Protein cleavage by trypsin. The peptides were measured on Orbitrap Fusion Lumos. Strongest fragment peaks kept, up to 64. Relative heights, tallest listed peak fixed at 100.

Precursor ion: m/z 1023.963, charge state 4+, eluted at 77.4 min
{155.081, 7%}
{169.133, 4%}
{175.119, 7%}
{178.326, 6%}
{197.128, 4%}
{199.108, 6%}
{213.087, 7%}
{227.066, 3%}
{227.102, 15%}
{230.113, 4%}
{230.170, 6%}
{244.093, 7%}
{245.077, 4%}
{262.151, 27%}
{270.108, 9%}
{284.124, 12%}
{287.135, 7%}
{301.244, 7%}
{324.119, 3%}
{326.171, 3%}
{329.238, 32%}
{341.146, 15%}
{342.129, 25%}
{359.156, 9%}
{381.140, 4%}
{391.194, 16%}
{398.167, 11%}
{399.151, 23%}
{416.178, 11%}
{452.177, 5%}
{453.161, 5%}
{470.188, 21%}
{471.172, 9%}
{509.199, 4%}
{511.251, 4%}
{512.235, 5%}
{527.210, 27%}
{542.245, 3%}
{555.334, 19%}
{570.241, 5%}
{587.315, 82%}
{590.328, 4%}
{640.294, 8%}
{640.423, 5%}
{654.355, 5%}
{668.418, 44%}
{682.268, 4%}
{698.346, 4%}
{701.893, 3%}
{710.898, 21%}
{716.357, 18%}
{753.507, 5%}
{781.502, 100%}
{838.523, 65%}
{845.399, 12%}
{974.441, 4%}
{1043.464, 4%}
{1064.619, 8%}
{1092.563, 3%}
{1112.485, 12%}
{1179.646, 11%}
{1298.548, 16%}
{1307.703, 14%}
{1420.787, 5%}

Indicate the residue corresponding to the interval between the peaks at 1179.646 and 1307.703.
The observed gap, 128.057, agrees with the residue mass of glutamine (Q), 128.059.

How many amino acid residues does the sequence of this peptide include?
The peptide has 34 residues.

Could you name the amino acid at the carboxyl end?
R = arginine.

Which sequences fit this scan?
[TMT6plex]-VPELLGPEDQLVLGPDQPEDEVGES[Phospho]S[Phospho]EEEPVESR
Conf.: 0.99
Alternative assignments: -

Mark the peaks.
781.502 = b(5); 587.315 = y(5); 838.523 = b(6); 668.418 = b(4); 329.238 = b(1); 262.151 = y(2); 342.129 = PED internal; 399.151 = GPED internal; 470.188 = PEDQ internal; 555.334 = b(3); 716.357 = y(6); 391.194 = y(3); 227.102 = PE internal; 341.146 = PDQ internal; 1307.703 = b(10); 845.399 = y(7); 284.124 = GPE internal; 1179.646 = b(9); 398.167 = GPDQ internal; 270.108 = GPD internal; 471.172 = PEDE internal; 1064.619 = b(8); 301.244 = a(1); 175.119 = y(1); 155.081 = GP internal; 244.093 = DQ internal; 213.087 = PD internal; 230.170 = tag ion; 199.108 = PE-CO internal; 753.507 = a(5); 570.241 = PEDEV internal; 1420.787 = b(11); 640.423 = a(4); 974.441 = y(8); 682.268 = PDQPED internal; 245.077 = ED internal; 169.133 = PV-CO internal; 1043.464 = y(9)-H3PO4; 197.128 = PV internal; 698.346 = y(6)-H2O; 227.066 = ED-H2O internal; 326.171 = EPV internal; 324.119 = PED-H2O internal

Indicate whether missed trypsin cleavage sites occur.
Missed sites: 0.

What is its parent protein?
Caveolae-associated protein 3 (Cavin3, Q91VJ2), residues 141 to 174.

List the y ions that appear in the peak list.
y1, y2, y3, y5, y6, y7 and y8.

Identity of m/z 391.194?
m/z 391.194 corresponds to y(3), i.e. the last 3 residues (ESR), charge 1+.